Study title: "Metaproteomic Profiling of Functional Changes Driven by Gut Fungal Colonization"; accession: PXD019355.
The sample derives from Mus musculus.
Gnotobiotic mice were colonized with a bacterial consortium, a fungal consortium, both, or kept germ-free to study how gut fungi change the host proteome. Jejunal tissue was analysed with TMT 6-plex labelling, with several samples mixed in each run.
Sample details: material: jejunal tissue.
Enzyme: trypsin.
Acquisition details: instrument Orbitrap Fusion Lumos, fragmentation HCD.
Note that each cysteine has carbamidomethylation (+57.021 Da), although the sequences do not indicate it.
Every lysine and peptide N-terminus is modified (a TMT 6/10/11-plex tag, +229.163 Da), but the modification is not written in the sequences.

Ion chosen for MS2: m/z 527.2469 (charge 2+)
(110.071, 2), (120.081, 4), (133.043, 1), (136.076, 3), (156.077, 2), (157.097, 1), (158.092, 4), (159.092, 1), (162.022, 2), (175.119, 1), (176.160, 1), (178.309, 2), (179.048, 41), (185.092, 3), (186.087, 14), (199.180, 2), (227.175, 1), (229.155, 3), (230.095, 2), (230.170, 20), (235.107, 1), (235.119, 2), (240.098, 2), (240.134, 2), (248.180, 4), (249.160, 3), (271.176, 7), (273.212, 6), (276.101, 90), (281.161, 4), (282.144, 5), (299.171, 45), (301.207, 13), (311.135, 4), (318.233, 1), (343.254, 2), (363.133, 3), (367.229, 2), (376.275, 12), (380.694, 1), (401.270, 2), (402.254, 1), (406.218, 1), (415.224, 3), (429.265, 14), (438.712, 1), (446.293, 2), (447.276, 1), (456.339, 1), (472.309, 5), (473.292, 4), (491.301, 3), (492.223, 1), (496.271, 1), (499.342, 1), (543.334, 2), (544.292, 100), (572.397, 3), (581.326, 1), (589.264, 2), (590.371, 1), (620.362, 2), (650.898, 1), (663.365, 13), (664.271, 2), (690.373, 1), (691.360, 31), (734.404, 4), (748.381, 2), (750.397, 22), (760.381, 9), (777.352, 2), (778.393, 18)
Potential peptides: {"AQDFSPC": 0.98}
Precursor error: -0.7 ppm
Measured neutral mass: 1052.479 Da
Specificity: one end was not made by the enzyme
Order not shown by the fragments: none
Fragment annotation:
* 544.292 = b3
* 276.101 = y2
* 179.048 = y1
* 691.360 = b4
* 750.397 = a5
* 230.170 = cleaved tag
* 778.393 = b5
* 429.265 = b2
* 663.365 = a4
* 301.207 = b1
* 760.381 = b5-H2O
* 273.212 = a1
* 120.081 = imm(F)
* 363.133 = y3
* 185.092 = internal-SP
* 401.270 = a2
* 133.043 = imm(C(cam))
* 157.097 = internal-SP-CO
* 235.107 = internal-FS